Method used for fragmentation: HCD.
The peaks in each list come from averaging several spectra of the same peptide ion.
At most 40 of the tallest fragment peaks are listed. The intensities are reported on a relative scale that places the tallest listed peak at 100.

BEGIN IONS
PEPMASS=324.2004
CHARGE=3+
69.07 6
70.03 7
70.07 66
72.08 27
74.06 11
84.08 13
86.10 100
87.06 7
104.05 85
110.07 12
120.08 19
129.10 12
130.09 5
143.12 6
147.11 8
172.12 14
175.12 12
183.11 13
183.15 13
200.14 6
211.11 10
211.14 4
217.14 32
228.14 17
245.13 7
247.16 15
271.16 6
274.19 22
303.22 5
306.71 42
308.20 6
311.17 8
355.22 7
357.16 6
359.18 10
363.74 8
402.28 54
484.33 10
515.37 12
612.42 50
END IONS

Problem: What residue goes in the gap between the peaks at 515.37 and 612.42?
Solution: Spacing 97.05 -> proline (P), residue mass 97.05.

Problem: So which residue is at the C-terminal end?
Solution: Lysine [K].

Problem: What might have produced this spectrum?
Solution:
  MLNPIVRK [99%]

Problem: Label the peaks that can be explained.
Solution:
- 70.07: imm(P)
- 72.08: imm(V)
- 74.06: y1++
- 84.08: imm(K-NH3)
- 86.10: imm(L/I)
- 87.06: imm(N)
- 104.05: imm(M)
- 129.10: y1-H2O
- 130.09: y1-NH3
- 147.11: y1
- 183.15: PI-CO internal
- 200.14: LN-CO internal
- 211.14: PI internal
- 217.14: a2
- 228.14: LN internal
- 245.13: b2
- 303.22: y2
- 306.71: y5++
- 355.22: y6-NH3++
- 359.18: b3
- 363.74: y6++
- 402.28: y3
- 515.37: y4
- 612.42: y5

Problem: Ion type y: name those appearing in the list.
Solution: y1, y2, y3, y4, y5 and y6.

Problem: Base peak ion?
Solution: At m/z 86.10: imm(L/I), corresponding to the immonium ion of leucine or isoleucine.